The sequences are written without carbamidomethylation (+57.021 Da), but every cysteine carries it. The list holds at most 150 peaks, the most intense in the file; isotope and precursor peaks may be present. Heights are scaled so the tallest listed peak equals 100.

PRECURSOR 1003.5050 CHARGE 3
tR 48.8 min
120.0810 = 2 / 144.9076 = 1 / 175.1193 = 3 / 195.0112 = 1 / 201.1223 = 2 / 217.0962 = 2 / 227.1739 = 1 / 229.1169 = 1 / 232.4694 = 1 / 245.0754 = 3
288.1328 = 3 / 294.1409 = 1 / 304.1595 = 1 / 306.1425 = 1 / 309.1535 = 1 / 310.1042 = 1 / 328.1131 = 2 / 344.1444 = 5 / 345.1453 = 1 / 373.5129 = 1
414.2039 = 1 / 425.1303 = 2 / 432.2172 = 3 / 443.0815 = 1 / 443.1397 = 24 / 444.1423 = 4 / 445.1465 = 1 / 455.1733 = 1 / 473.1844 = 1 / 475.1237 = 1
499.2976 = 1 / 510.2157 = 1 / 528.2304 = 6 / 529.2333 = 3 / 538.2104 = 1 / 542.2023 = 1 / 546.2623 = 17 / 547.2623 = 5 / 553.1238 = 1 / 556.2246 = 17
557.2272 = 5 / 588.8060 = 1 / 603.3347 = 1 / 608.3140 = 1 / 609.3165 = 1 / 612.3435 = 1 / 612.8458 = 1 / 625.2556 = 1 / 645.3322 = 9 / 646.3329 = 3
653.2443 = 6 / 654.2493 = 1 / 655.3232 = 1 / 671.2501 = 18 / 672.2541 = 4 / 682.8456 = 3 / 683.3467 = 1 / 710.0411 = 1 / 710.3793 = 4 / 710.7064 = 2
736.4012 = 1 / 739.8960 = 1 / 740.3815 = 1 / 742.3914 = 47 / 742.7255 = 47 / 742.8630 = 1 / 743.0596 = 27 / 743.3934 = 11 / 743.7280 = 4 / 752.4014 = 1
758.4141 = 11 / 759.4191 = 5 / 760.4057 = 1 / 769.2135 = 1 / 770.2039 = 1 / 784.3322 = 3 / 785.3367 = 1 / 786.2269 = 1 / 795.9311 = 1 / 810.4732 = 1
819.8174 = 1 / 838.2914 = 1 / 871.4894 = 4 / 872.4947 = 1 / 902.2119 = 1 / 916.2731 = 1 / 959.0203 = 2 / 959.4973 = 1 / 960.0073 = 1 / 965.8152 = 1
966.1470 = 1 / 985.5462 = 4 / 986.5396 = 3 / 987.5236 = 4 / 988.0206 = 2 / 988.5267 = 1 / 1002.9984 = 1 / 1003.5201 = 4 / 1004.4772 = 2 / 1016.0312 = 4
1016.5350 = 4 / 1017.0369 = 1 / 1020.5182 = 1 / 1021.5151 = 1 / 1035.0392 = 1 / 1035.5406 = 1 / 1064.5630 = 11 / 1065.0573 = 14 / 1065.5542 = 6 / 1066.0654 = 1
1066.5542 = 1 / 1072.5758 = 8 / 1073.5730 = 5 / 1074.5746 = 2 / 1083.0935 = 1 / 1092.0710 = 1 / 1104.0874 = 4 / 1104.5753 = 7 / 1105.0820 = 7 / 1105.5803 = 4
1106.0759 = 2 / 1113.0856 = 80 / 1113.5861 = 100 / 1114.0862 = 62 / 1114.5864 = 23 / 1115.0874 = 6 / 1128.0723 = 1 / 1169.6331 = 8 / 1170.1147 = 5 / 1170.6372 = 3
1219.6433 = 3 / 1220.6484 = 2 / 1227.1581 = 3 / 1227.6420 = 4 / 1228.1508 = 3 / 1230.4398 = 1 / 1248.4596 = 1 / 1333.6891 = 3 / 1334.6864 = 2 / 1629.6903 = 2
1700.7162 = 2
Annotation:
y1 +R	175.1193
y6	608.3140
y10	1020.5182
y11++ +R	588.8060
y13++ +ST	682.8456
y15++ +II	795.9311
y18++ +PTQ	959.0203
y19++ +G	987.5236
y20++ +G	1016.0312
y21++ +P	1064.5630
y22++ +P	1113.0856
y23++ +L	1169.6331
b3 +[Gln->pyro-Glu]-QSE	328.1131
b4 +D	443.1397
b5 +L	556.2246
b6 +D	671.2501
b7 +L	784.3322
y22-H2O++	1104.0874
y22-NH3++	1104.5753
b3-H2O	310.1042
b4-H2O	425.1303
b5-H2O	538.2104
b6-H2O	653.2443
b22-NH3++	1128.0723
a5	528.2304
int(IS)	201.1223
int(II)	227.1739
int(DL)	229.1169
int(ED)	245.0754
int(PPGG)	309.1535
int(DLD)	344.1444
int(EDLD)	473.1844
immonium F	120.0810
int(DLD) M+1	345.1453
b4 M+1	444.1423
b4 M+2	445.1465
a5 M+1	529.2333
b5 M+1	557.2272
y6 M+1	609.3165
b6-H2O M+1	654.2493
b6 M+1	672.2541
y13++ M+1	683.3467
b7 M+1	785.3367
y19++ M+1	988.0206
y19++ M+2	988.5267
y20++ M+1	1016.5350
y20++ M+2	1017.0369
y10 M+1	1021.5151
y21++ M+1	1065.0573
y21++ M+2	1065.5542
y22-NH3++ M+1	1105.0820
y22-NH3++ M+2	1105.5803
y22-NH3++ M+3	1106.0759
y22++ M+1	1113.5861
y22++ M+2	1114.0862
y22++ M+3	1114.5864
Proposed peptide: [Gln->pyro-Glu]-QSEDLDLPPGGPTQIISTRPSVEAFGGTR - confident
Molecular formula: C130H206N36O46
Calculated mass: 3007.4887 Da
Mass error: +1.5 ppm
Matched intensity: 61%
Cleavages seen: 15 of 28
Taxon: Homo sapiens
Order not fixed by the main ion series: Q1-E3, P12-Q14, S17-T18, P20-E23, A24-T28

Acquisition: The sample analysed here came from Homo sapiens. Fragmentation was done with HCD.